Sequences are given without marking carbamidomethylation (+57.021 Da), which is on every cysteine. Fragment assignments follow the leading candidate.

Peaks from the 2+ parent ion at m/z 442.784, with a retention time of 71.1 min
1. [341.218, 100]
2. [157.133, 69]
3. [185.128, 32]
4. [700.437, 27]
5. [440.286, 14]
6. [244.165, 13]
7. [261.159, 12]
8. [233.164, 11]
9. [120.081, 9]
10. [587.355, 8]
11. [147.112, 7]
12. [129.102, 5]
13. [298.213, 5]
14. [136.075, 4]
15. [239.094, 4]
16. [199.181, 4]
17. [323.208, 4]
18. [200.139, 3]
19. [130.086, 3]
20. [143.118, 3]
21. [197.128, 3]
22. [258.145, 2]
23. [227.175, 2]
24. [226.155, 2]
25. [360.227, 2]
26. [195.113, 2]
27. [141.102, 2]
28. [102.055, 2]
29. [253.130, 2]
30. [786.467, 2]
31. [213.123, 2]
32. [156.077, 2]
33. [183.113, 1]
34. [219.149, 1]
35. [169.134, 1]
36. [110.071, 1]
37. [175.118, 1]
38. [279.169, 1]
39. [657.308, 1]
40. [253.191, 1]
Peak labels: 120.081 immonium F, 129.102 y1-18, 130.086 y1-17, 147.112 y1, 157.133 a2, 169.134 int VP-28, 185.128 b2, 195.113 int PP, 197.128 int VP, 199.181 int IL-28, 226.155 y2-18, 227.175 int IL, 233.164 int LF-28, 244.165 y2, 261.159 int LF, 298.213 b3, 323.208 y3-18, 341.218 y3, 360.227 int LFV, 440.286 y4, 587.355 y5, 700.437 y6
Match: AILFVPPK
Posterior probability: 99%
Runners-up: none found
Mods: none; Elemental formula: C45H73N9O9; Bond coverage: 6 of 7; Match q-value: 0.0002; Protein: Endoplasmin homolog (AXG93_4324s1130, A0A176VZX9); Residues the ladder does not order: A1-I2

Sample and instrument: Species sampled: Marchantia polymorpha. Recorded for this sample: run type: fraction series; material: thallus with rhizoids; pooled conditions: Tak-1, Tak-2, Mpfer-1, Mpmri-1; extract: strong cation exchange fractionation; fraction: SCX fraction 7. Proteolysis: trypsin. For these measurements the instrument was Q Exactive Plus and fragmentation was done by HCD.